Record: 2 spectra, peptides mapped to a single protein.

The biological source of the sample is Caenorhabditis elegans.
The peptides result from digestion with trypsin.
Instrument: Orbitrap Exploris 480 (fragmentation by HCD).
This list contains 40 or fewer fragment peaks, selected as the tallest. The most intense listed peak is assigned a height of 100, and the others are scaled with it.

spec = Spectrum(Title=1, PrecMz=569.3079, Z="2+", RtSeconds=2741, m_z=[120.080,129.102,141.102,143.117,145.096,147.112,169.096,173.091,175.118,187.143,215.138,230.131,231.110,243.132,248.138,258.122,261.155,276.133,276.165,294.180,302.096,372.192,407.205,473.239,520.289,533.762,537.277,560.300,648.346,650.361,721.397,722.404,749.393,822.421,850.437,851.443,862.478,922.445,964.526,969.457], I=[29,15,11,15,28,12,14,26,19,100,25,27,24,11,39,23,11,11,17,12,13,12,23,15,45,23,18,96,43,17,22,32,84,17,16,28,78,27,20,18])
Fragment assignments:
internal-LT-CO	187.143
precursor-H2O^2+	560.300
y6	749.393
y7	862.478
y4	520.289
y5	648.346
a2	248.138
imm F	120.080
internal-LT	215.138
y3	407.205
b2-H2O	258.122
y1	175.118
y2	276.165
b4-NH3	473.239
b3-NH3	372.192
b2	276.133
Interpretation: QFLTQLMTR (very high, 99%)

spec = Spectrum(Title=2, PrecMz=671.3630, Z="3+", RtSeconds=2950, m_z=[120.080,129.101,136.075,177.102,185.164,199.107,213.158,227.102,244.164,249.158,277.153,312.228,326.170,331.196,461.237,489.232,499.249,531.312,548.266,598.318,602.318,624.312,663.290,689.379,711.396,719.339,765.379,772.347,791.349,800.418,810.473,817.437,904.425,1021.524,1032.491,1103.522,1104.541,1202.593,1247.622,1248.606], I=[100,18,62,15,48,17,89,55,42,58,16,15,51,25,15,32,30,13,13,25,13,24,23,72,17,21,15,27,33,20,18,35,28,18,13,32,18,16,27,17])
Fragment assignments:
b2	213.158
a2	185.164
y7	791.349
y10	1103.522
internal-PSTNV	499.249
y8	904.425
internal-PSTNVV	598.318
y6	663.290
y1-H2O	129.101
b8	810.473
b7	711.396
y11	1202.593
b3	312.228
y9	1032.491
y5	548.266
Interpretation: VLVPSTNVVAQLQDDATNK (very high, 99%)

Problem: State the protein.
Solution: Pre-RNA processing 21 (prp-21, G5ECL3).

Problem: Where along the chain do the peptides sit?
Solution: QFLTQLMTR (148-156), VLVPSTNVVAQLQDDATNK (186-204).

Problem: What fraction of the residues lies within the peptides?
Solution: 4% of the sequence (28 out of 655 residues).